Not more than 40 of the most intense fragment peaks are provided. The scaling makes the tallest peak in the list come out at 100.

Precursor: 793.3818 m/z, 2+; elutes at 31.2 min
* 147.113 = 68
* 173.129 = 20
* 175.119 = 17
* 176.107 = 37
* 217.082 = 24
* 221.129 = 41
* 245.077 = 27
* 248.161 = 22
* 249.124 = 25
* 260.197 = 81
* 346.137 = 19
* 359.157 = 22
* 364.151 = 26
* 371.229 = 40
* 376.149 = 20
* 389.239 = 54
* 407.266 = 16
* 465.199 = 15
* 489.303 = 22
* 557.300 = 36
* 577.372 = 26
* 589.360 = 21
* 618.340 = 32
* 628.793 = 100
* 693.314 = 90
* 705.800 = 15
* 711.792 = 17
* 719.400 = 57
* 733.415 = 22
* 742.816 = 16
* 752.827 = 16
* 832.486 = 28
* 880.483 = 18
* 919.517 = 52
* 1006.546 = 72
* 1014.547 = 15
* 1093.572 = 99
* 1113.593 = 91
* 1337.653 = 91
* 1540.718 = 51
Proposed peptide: FTDESSSLTEQITK
Estimated confidence: firm, 99%
Molecular formula: C67H108N16O28
Explained intensity: 47%
Bond coverage: 11 of 13
Residues the ladder does not order: F1-T2, Q11-I12
Fragment assignments: y1 147.113; y2 248.161; y4 489.303; y5 618.340; y6 719.400; y7 832.486; y8 919.517; y9 1006.546; y10 1093.572; y12 1337.653; b2 249.124; b3 364.151; b3-H2O 346.137; a2 221.129; int(TD) 217.082; int(DE) 245.077; int(TEQ) 359.157

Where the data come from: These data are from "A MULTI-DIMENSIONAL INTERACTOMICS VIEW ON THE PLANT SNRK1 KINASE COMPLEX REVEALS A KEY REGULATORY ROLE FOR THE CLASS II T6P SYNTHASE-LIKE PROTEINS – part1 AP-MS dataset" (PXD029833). Species sampled: Arabidopsis thaliana. Digest: trypsin.